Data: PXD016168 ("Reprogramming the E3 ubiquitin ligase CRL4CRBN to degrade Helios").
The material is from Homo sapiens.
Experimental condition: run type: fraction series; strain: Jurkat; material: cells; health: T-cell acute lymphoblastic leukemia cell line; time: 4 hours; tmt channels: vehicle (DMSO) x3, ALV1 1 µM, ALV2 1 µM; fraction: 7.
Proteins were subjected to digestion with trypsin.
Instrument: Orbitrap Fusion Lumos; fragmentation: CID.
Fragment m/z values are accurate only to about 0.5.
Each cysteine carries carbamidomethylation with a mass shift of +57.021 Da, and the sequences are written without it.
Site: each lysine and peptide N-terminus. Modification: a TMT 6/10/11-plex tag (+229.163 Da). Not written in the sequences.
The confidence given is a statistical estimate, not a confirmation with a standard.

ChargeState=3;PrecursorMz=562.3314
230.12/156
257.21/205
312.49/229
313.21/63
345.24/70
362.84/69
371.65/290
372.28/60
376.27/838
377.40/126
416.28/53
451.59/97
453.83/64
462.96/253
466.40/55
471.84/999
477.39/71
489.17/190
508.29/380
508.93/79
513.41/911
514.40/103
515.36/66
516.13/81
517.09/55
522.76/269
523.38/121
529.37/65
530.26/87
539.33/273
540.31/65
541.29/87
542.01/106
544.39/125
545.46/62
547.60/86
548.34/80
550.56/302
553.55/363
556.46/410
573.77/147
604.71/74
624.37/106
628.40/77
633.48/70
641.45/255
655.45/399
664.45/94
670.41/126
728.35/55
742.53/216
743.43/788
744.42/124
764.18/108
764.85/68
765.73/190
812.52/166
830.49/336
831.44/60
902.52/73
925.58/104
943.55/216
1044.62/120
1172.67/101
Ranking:
- WVLDSITQHK (confidence 99%)
Molecular formula: C72[13C]8H127N17[15N]2O20 | Monoisotopic mass: 1683.9714 Da | Bonds covered: 9 of 9 | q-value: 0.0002 | Source protein: Microcephalin (MCPH1, Q8NEM0) | Protein positions: 815-824 | Organism: Homo sapiens | Neutral mass: 1683.972 Da
Labelled peaks: 376.27 [y1] | 513.41 [y2] | 257.21 [y2++] | 641.45 [y3] | 742.53 [y4] | 471.84 [y6++] | 529.37 [y7++] | 416.28 [b1] | 515.36 [b2] | 628.40 [b3] | 743.43 [b4] | 830.49 [b5] | 943.55 [b6] | 1044.62 [b7] | 522.76 [b7++] | 1172.67 [b8] | 655.45 [b9++] | 624.37 [y3-NH3] | 462.96 [y6-H2O++] | 812.52 [b5-H2O] | 925.58 [b6-H2O or y6-NH3] | 556.46 [precursor-H2O+++] | 377.40 [y1 iso1] | 514.40 [y2 iso1] | 744.42 [b4 iso1] | 831.44 [b5 iso1]